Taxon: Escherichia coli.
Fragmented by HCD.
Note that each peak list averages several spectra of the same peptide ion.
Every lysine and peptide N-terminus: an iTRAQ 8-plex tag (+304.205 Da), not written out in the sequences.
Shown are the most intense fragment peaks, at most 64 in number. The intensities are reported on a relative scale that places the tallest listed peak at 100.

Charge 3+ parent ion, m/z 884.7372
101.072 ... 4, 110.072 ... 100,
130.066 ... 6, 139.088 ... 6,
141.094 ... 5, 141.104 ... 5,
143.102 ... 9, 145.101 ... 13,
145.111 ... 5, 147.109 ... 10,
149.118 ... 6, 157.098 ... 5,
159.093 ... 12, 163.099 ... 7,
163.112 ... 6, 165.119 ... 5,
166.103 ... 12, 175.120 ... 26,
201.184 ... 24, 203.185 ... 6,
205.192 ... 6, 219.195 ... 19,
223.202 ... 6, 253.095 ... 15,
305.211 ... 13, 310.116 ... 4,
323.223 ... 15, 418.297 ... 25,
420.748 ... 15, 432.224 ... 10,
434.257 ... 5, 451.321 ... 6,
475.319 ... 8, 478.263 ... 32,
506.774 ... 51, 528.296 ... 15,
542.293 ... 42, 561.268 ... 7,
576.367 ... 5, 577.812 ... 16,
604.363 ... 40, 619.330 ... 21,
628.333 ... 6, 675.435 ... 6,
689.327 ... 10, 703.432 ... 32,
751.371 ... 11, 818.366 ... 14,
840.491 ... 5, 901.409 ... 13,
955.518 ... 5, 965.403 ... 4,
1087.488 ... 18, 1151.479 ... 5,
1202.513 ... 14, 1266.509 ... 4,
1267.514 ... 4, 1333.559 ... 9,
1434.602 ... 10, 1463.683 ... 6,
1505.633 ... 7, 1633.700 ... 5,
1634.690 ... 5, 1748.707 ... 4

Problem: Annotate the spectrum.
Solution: y1 (175.12); y3 (432.22); y4 (561.27); y5 (689.33); y6 (818.37); y7 (965.40); y8 (1151.48); y9 (1266.51); b1 (418.30); b2 (475.32); b3 (604.36); b4 (703.43); b5 (840.49); b5++ (420.75); b6 (955.52); b6++ (478.26); b7++ (506.77); b8++ (542.29); b9++ (577.81); b10++ (628.33); b12++ (751.37); y7-CH4SO (901.41); y8-CH4SO (1087.49); y9-CH4SO (1202.51); y10-CH4SO (1333.56); y11-CH4SO (1434.60); y12-CH4SO (1505.63); y14-CH4SO (1633.70); y15-CH4SO (1748.71); b10-H2O++ (619.33); a3 (576.37); a4 (675.44); int(HD) (253.10); int(HDG) (310.12); Q immonium (101.07); H immonium (110.07); W immonium (159.09); tag ion (305.21); y9 isotope (1267.51); y14-CH4SO isotope (1634.69)

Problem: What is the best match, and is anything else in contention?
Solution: IGEVHDGAATMDWM[Oxidation]EQEQER
P(correct): 99%
Also possible: none in contention

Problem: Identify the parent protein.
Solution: Elongation factor G (fusA, P0A6M8), residues 40 to 59.